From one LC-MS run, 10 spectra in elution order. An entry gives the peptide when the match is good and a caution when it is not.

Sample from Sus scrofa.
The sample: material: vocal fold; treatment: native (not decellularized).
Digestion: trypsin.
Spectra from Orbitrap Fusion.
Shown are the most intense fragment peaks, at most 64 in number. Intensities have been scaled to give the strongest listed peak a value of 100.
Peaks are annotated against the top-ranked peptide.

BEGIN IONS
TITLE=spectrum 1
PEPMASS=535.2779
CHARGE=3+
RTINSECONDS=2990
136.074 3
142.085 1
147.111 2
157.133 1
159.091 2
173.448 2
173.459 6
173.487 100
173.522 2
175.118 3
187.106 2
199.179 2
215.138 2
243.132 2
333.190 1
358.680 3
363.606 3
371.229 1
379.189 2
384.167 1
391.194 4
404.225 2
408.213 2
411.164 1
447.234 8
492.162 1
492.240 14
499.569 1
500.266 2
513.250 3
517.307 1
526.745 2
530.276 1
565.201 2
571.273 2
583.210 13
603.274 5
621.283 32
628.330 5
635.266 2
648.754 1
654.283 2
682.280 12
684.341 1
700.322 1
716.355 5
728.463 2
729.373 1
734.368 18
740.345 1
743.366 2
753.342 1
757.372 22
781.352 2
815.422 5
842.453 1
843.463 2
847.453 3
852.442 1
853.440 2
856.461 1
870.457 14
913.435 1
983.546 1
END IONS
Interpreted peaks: 621.283 = y5; 757.372 = b6; 734.368 = y6; 870.457 = b7; 492.240 = y4; 628.330 = b5; 716.355 = y6-H2O; 603.274 = y5-H2O; 391.194 = y3; 175.118 = y1; 358.680 = y6-H2O 2+; 847.453 = y7; 379.189 = b6 2+; 243.132 = EL internal; 215.138 = EL-CO internal; 852.442 = b7-H2O; 142.085 = b2-NH3 2+; 371.229 = b3; 983.546 = b8; 729.373 = a6; 740.345 = b6-NH3
ID: K(+58.01)LAEQELIETSER
Conf.: favoured, 75%
Next best: anything else (outside chance, 25%)

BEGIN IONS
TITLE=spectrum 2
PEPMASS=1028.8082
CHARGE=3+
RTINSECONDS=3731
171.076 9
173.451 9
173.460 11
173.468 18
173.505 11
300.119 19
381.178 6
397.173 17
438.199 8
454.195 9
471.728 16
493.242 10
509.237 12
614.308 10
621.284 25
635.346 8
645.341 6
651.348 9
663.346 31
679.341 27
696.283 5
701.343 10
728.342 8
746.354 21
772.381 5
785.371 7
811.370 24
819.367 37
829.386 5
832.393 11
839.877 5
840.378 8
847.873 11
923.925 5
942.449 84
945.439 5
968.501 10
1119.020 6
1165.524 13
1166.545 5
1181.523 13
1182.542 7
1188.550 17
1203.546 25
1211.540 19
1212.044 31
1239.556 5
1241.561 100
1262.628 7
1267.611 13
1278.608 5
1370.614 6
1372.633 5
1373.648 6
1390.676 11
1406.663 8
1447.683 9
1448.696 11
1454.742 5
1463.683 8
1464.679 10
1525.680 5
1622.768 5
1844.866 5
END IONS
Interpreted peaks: 1241.561 = y13; 942.449 = y10; 819.367 = y17 2+; 1212.044 = y25 2+ iso1; 663.346 = b8; 621.284 = y13 2+; 1211.540 = y25 2+; 300.119 = GEP(+15.99) internal; 397.173 = P(+15.99)PGE internal; 471.728 = y10 2+; 847.873 = y18 2+; 1448.696 = b16 iso1; 1390.676 = b15; 493.242 = P(+15.99)GPPGA internal; 614.308 = y6; 701.343 = y7; 171.076 = P(+15.99)G internal; 454.195 = PGEP(+15.99)G internal; 1447.683 = b16; 1262.628 = b14; 1370.614 = y14; 645.341 = b8-H2O; 1373.648 = b15-NH3; 772.381 = y8; 1372.633 = y29 2+
ID: GLP(+15.99)GPPGAP(+15.99)GPQGFQGP(+15.99)PGEP(+15.99)GEP(+15.99)GASGPMGPR
Conf.: outside chance, 25%
Next best: anything else (favoured, 75%)

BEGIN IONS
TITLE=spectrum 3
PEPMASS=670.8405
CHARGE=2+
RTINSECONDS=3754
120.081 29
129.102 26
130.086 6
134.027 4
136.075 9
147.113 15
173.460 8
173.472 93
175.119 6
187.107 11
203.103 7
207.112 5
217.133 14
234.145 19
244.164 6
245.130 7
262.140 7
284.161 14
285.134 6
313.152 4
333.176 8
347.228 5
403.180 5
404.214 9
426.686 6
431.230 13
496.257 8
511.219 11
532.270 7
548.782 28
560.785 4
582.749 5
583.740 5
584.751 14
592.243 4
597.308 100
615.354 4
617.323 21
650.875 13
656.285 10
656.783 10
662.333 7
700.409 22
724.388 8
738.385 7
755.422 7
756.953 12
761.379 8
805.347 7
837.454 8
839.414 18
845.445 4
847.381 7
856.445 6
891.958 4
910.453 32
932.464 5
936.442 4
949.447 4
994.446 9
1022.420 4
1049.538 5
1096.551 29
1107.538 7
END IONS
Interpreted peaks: 597.308 = y10 2+; 910.453 = y8; 1096.551 = y9; 120.081 = immonium F; 548.782 = y9 2+; 129.102 = y1-H2O; 234.145 = y2; 839.414 = y7; 147.113 = y1; 217.133 = a2; 284.161 = PK(+58.01) internal; 431.230 = b3; 994.446 = b8; 724.388 = y6; 1107.538 = b9; 662.333 = precursor-NH3 2+; 245.130 = b2; 130.086 = y1-NH3; 347.228 = y3
ID: FPK(+58.01)ADFTEISK
Conf.: favoured, 75%
Next best: anything else (outside chance, 25%)

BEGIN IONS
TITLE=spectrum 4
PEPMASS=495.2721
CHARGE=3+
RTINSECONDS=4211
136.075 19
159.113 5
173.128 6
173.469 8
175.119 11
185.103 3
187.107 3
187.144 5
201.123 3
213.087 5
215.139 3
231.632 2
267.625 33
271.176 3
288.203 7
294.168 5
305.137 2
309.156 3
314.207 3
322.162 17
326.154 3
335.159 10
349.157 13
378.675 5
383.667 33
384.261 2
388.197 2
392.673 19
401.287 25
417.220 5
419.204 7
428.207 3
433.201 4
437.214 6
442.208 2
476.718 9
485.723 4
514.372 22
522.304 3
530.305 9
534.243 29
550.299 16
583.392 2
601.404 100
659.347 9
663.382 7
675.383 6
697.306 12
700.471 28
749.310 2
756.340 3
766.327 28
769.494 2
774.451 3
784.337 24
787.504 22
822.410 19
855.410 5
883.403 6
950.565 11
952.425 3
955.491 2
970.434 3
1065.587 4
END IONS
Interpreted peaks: 601.404 = y5; 267.625 = b4 2+; 383.667 = b6-H2O 2+; 534.243 = b4; 766.327 = b6-H2O; 700.471 = y6; 401.287 = y3; 784.337 = b6; 787.504 = y7; 514.372 = y4; 136.075 = immonium Y; 392.673 = b6 2+; 322.162 = b2; 349.157 = b5 2+; 697.306 = b5; 950.565 = y8; 175.119 = y1; 476.718 = b8-H2O 2+; 288.203 = y2; 173.128 = SL-CO internal; 883.403 = b7; 159.113 = SV-CO internal; 213.087 = PD internal; 294.168 = a2; 855.410 = a7; 485.723 = b8 2+; 1065.587 = y9; 433.201 = b7-H2O 2+; 756.340 = a6; 952.425 = b8-H2O; 201.123 = SL internal; 271.176 = y2-NH3; 970.434 = b8; 185.103 = b1; 187.107 = SV internal; 314.207 = SLL internal; 384.261 = y3-NH3; 769.494 = y7-H2O; 583.392 = y5-H2O; 442.208 = b7 2+; 305.137 = b2-NH3
ID: (+27.99)-RHPDYSVSLLLR
Conf.: probable, 90%
Next best: none
Order not fixed by the main ion series: none

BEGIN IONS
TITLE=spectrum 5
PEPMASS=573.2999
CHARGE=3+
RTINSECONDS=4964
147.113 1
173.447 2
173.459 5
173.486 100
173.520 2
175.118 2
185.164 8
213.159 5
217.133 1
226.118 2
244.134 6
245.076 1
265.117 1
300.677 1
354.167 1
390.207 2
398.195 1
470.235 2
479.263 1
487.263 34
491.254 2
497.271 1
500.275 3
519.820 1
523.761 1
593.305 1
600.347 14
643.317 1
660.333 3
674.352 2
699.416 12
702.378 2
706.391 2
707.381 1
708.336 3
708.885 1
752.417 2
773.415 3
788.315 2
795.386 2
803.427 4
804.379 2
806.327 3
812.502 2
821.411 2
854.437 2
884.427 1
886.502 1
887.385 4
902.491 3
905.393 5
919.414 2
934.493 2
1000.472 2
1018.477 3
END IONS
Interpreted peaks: 487.263 = y4; 600.347 = y5; 699.416 = y6; 185.164 = a2; 244.134 = y4 2+; 213.159 = b2; 905.393 = b8; 887.385 = b8-H2O; 1018.477 = b9; 470.235 = y4-NH3; 812.502 = y7; 1000.472 = b9-H2O; 390.207 = y3; 175.118 = y1; 300.677 = y5 2+
ID: LVVDDTC(+58.01)TLVIPQSR via the M+1 peak
Conf.: secure, 99%
Next best: none
Order not fixed by the main ion series: L1-V2, V3-T8, Q13-S14

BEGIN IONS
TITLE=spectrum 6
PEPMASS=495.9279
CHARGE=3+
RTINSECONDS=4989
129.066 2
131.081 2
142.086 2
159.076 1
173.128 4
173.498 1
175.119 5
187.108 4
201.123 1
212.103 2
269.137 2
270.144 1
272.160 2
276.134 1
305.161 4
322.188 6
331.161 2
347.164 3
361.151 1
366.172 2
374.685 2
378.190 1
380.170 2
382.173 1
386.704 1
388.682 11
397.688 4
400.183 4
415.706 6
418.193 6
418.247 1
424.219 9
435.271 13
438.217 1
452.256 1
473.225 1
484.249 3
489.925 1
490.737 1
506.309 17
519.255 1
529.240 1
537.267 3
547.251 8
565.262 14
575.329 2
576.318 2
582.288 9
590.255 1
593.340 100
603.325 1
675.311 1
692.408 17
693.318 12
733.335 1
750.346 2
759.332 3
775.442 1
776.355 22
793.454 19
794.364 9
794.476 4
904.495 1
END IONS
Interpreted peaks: 593.340 = y5; 776.355 = b7-H2O; 793.454 = y7; 692.408 = y6; 506.309 = y4; 565.262 = b5; 435.271 = y3; 693.318 = b6; 388.682 = b7-H2O 2+; 794.364 = b7; 547.251 = b5-H2O; 418.193 = b4; 322.188 = y2; 175.119 = y1; 400.183 = b4-H2O; 305.161 = y2-NH3; 397.688 = b7 2+; 187.108 = VS internal; 173.128 = TV-CO internal; 347.164 = b6 2+; 537.267 = a5; 131.081 = SA-CO internal; 575.329 = y5-H2O; 576.318 = y5-NH3; 331.161 = b3; 272.160 = SAL internal; 201.123 = TV internal; 438.217 = b8-H2O 2+; 159.076 = SA internal; 675.311 = b6-H2O; 775.442 = y7-H2O; 904.495 = y8-NH3; 489.925 = precursor-H2O 3+; 490.737 = b9 2+; 418.247 = y3-NH3; 452.256 = y8-H2O 2+; 276.134 = FQ internal
ID: K(+58.01)GSSFQTVSALFR
Conf.: favoured, 75%
Next best: anything else (outside chance, 25%)

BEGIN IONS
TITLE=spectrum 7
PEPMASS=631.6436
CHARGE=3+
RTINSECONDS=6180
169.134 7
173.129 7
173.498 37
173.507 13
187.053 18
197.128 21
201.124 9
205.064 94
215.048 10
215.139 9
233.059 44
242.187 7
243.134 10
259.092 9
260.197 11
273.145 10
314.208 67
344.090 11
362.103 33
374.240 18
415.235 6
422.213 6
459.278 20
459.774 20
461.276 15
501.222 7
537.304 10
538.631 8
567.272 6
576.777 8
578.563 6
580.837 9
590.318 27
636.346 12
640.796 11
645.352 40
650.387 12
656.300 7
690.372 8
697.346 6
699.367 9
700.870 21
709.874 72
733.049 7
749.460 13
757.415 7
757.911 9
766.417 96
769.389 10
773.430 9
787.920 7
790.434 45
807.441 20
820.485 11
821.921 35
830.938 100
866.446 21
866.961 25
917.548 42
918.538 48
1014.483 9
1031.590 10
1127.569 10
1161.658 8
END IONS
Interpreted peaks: 830.938 = y14 2+; 766.417 = y13 2+; 205.064 = a2; 709.874 = y12 2+; 918.538 = y8; 790.434 = y7; 233.059 = b2; 645.352 = y11 2+; 821.921 = y14-H2O 2+; 362.103 = b3; 590.318 = y5; 866.446 = y15 2+; 700.870 = y12-H2O 2+; 459.774 = y8 2+; 374.240 = y3; 636.346 = y11-H2O 2+; 260.197 = y2; 344.090 = b3-H2O; 215.048 = b2-H2O; 243.134 = EL internal; 580.837 = y10 2+; 259.092 = EE internal; 201.124 = TV internal; 215.139 = EL-CO internal; 757.911 = y13-NH3 2+; 242.187 = y2-H2O; 173.129 = TV-CO internal; 501.222 = ELEE internal; 757.415 = y13-H2O 2+
ID: C(+58.01)AELEEELKTVTN(+0.98)NLK
Conf.: probable, 95%
Next best: none
Order not fixed by the main ion series: E7-L8, T10-V11, T12-N13, L15-K16

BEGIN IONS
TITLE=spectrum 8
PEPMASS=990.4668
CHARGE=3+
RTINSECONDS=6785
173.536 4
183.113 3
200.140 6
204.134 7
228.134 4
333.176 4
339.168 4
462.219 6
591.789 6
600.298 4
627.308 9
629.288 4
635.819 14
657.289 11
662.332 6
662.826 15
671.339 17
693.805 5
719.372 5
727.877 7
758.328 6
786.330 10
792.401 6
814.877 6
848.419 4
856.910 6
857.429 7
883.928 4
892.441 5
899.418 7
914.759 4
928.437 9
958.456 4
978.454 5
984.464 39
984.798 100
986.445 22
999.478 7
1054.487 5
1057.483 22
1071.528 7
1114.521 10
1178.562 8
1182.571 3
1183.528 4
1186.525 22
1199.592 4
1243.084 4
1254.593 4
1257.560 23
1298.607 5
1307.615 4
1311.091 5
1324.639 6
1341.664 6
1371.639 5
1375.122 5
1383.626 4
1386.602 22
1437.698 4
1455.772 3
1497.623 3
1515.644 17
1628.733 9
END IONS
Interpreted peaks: none made
ID: no reliable match

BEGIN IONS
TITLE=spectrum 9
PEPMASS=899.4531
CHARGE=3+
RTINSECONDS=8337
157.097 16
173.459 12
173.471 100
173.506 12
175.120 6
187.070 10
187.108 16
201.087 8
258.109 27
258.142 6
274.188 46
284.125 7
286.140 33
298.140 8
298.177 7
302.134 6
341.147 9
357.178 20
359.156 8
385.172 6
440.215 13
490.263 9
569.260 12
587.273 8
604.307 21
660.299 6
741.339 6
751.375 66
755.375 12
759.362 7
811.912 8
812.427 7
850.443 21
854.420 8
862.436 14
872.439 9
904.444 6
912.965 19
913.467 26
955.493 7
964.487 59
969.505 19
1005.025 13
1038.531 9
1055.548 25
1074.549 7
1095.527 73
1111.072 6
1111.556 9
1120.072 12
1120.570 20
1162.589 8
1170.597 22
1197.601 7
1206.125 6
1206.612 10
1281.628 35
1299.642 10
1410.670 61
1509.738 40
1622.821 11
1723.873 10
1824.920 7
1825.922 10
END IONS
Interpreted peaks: 1095.527 = y9; 751.375 = y6; 1410.670 = y11; 964.487 = y8; 274.188 = y2; 1509.738 = y12; 1281.628 = y10; 286.140 = b3; 258.109 = GEA internal; 913.467 = y15 2+ iso1; 1055.548 = y18 2+; 1170.597 = y20 2+; 850.443 = y7; 604.307 = y5; 357.178 = b4; 1120.570 = y19 2+ iso1; 969.505 = y16 2+; 912.965 = y15 2+; 157.097 = b2; 862.436 = y14 2+; 440.215 = b5-H2O; 1005.025 = y17 2+; 569.260 = b6-H2O; 755.375 = y12 2+; 1120.072 = y19 2+; 1622.821 = y13; 1825.922 = y15 iso1; 1723.873 = y14; 187.070 = GE internal; 490.263 = y4; 1111.556 = y19-NH3 2+; 872.439 = b9; 587.273 = b6; 811.912 = y13 2+; 854.420 = b9-H2O; 201.087 = EA internal; 359.156 = GEAT internal; 1197.601 = y21-NH3 2+; 284.125 = EAT-H2O internal; 1824.920 = y15; 258.142 = a3; 302.134 = EAT internal; 741.339 = b8-H2O; 904.444 = y15-NH3 2+; 175.120 = y1; 1111.072 = y19-H2O 2+
ID: VGEATETALTTLVEK(+58.01)MNVFNTDVR
Conf.: favoured, 75%
Next best: anything else (outside chance, 25%)

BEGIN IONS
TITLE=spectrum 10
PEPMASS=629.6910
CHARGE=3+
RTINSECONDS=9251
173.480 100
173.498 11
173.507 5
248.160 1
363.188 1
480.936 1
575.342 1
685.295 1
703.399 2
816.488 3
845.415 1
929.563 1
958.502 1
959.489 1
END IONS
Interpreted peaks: 816.488 = y7; 703.399 = y6; 575.342 = y5; 363.188 = y3; 929.563 = y8; 958.502 = b9; 248.160 = y2; 845.415 = b8
ID: IFQNN(+0.98)GVALLLQLVDTK
Conf.: favoured, 70%
Next best: IFQN(+0.98)NGVALLLQLVDTK (outside chance, 15%); anything else (outside chance, 15%)